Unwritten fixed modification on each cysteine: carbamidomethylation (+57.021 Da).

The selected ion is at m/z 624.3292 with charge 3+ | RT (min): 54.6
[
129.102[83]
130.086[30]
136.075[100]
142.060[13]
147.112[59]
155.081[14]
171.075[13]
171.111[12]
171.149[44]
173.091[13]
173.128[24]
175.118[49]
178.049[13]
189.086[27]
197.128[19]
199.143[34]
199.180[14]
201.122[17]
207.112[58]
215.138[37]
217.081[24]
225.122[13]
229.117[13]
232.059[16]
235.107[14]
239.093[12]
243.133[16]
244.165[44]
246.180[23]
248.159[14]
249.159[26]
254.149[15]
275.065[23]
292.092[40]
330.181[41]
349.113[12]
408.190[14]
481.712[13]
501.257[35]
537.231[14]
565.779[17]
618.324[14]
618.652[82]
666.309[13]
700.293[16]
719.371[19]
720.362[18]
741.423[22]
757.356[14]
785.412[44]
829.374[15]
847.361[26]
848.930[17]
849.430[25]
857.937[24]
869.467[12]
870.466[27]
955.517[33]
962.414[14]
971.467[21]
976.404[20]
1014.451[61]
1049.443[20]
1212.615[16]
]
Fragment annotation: [(175.118, "y1+"), (330.181, "y5++"), (501.257, "y8++"), (565.779, "y9++"), (857.937, "y14++"), (741.423, "b6+"), (870.466, "b7+"), (1212.615, "b10+"), (848.930, "b14++"), (757.356, "y6-NH3+"), (849.430, "y14-NH3++"), (618.324, "precursor-H2O+++"), (618.652, "precursor-NH3+++")]
Ranked matches: {"RLQLTEENLDRAQER": "fairly confident, 90%"}
Monoisotopic mass: 1869.9657 Da | Precursor mass error: +0.0 ppm | Explained intensity: 23% | Measured neutral mass: 1869.966 Da | Order not shown by the fragments: L2-E6, N8-D10, R11-E14

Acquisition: The sample under study is from Sparus aurata. Sample details: material: skin mucus; treatment: repeated net-handling. Enzyme: trypsin. The experiment used Q Exactive as its mass spectrometer.